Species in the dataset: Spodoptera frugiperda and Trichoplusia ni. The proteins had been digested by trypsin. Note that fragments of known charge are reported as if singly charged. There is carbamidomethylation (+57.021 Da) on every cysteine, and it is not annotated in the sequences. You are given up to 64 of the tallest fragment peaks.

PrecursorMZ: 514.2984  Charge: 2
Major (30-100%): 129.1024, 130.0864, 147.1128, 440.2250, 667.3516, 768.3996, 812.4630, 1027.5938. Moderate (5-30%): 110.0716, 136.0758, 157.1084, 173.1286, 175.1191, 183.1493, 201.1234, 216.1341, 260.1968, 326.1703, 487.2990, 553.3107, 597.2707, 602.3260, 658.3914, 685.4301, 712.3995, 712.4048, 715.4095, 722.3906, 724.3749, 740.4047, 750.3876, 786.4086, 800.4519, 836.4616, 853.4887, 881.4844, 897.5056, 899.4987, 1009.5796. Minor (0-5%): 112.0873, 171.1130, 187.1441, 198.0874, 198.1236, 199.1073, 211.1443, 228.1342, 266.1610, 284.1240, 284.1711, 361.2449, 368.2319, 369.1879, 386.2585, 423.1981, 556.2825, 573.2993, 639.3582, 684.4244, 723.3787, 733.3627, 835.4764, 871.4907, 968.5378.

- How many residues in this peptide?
  The peptide has 9 residues.

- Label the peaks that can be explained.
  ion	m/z
R-NH3 immonium	112.0873
y1-H2O	129.1024
y1-NH3	130.0864
y1	147.1128
y2	260.1968
int PAD	284.1240
y3	361.2449
b4-NH3	423.1981
b4	440.2250
b5	553.3107
a6	639.3582
b6	667.3516
a7	740.4047
b7-H2O	750.3876
b7	768.3996
a8	853.4887
y8	871.4907
b8	881.4844
parent	1027.5938

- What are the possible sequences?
  * RPADINTLK (confidence 99%)

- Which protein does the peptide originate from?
  SFRICE_017943 (SFRICE_017943, A0A2H1VYR3, Spodoptera frugiperda), residues 1695 to 1703 (other genes whose proteins hold it: 1).

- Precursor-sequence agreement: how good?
  Theory gives m/z 514.2984; the error is then +0.1 ppm.

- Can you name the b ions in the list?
  b4, b5, b6, b7 and b8.